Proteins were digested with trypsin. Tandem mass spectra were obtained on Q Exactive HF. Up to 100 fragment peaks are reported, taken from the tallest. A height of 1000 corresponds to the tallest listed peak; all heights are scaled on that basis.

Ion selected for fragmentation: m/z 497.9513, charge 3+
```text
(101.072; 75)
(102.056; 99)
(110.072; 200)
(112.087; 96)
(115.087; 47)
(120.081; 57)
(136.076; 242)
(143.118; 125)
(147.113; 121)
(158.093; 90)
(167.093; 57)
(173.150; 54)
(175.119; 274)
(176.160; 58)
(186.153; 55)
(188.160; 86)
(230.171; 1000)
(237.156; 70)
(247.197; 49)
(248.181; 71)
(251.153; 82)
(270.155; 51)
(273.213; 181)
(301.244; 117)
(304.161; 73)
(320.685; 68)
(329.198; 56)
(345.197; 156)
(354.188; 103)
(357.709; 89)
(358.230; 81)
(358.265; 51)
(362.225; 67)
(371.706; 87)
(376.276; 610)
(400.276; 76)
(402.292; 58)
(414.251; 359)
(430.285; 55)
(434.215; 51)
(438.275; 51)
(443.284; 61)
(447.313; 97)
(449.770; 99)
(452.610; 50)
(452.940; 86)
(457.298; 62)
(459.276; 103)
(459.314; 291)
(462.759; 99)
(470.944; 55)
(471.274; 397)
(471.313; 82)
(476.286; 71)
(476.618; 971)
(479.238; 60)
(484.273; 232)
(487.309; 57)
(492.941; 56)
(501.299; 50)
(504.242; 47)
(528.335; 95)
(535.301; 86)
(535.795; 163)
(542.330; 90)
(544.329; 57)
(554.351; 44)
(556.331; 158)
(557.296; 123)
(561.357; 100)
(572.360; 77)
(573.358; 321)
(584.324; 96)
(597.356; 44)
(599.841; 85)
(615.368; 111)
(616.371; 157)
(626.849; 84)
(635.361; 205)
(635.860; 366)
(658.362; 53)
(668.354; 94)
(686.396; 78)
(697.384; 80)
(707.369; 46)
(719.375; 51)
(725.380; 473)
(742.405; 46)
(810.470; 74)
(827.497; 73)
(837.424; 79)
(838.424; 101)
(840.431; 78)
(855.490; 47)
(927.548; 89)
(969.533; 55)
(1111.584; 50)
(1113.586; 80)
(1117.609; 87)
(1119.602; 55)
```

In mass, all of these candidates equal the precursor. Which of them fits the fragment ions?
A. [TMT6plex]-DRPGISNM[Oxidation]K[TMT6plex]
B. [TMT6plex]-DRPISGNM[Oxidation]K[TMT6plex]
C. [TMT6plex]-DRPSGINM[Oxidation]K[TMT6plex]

C; [TMT6plex]-DRPSGINM[Oxidation]K[TMT6plex]. How many b and y ions does each candidate match? 6 for A, 6 for B and 8 for C.

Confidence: confident
Fragment assignments: 376.276 y1+, 345.197 b1+, 501.299 b2+, 251.153 b2++, 742.405 b5+, 371.706 b5++, 855.490 b6+, 969.533 b7+, 358.265 y1-H2O+, 459.314 y2-CH4SO+, 573.358 y3-CH4SO+, 927.548 y7-CH4SO+, 484.273 b2-NH3+, 668.354 b4-NH3+, 725.380 b5-NH3+, 827.497 a6+, 476.618 precursor-CH4SO+++, 112.087 immonium R-NH3, 230.171 cleaved tag